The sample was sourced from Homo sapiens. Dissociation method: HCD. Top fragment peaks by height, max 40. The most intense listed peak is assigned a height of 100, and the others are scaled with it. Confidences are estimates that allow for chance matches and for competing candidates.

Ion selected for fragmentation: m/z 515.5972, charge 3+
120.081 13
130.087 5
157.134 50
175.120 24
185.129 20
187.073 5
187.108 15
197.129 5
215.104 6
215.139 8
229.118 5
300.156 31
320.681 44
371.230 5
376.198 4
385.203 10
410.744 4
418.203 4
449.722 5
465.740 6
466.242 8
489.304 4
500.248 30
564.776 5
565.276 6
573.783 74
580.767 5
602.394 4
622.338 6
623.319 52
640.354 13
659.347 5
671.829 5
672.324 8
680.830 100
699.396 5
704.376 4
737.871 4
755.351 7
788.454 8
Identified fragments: 175.12 is y1 +R, 640.35 is y5, 320.68 is y5++, 385.20 is y6++ +E, 449.72 is y7++ +E, 500.25 is y8++ +T, 573.78 is y9++ +F, 623.32 is y10++ +V, 680.83 is y11++ +D, 185.13 is b2 +AL, 300.16 is b3 +D, 622.34 is y5-H2O, 376.20 is y6-H2O++, 564.78 is y9-H2O++, 671.83 is y11-H2O++, 157.13 is a2, 187.11 is int. DV-CO, 215.10 is int. DV, 229.12 is int. LD, 466.24 is int. PPRD, 120.08 is imm. F, 565.28 is y9-H2O++ M+1
Candidate peptides:
1. ALDVFTEEPPRDR: 99%
Mods: none
Molecular formula: C67H105N19O23
Monoisotopic mass: 1543.7631 Da
Error: +4.3 ppm
Intensity explained: 85%
Source protein: D-3-phosphoglycerate dehydrogenase (PHGDH, O43175)
Location: 258-270
Species: Homo sapiens
Precursor neutral mass: 1543.770 Da
Order not fixed by the main ion series: A1-L2, P9-D12